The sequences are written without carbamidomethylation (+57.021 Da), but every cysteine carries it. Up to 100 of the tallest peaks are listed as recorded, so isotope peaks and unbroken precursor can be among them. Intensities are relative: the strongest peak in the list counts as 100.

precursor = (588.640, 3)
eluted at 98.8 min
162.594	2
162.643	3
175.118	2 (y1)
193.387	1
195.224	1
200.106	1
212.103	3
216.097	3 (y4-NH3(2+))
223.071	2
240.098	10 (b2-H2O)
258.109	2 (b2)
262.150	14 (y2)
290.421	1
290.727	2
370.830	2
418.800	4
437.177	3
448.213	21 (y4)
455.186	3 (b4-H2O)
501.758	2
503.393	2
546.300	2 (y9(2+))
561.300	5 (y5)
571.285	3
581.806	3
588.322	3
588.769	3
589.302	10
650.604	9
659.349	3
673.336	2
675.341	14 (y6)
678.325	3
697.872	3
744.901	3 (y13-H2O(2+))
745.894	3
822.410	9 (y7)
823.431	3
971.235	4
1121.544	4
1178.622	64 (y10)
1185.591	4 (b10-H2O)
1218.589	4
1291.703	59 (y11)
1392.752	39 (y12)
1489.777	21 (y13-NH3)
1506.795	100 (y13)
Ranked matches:
#1 EQNTLSRIFNLGESR	0.99
PTMs: none
Bonds covered: 11 of 14
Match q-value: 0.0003
Order not shown by the fragments: E1-Q2, R7-I8, G12-E13

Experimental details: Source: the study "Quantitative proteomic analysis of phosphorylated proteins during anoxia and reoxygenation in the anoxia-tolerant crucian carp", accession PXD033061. Source species: Carassius carassius. Sample conditions: material: brain; extract: phosphopeptides (TiO2 enrichment). The proteins had been digested by trypsin. The experiment used Q Exactive as its mass spectrometer.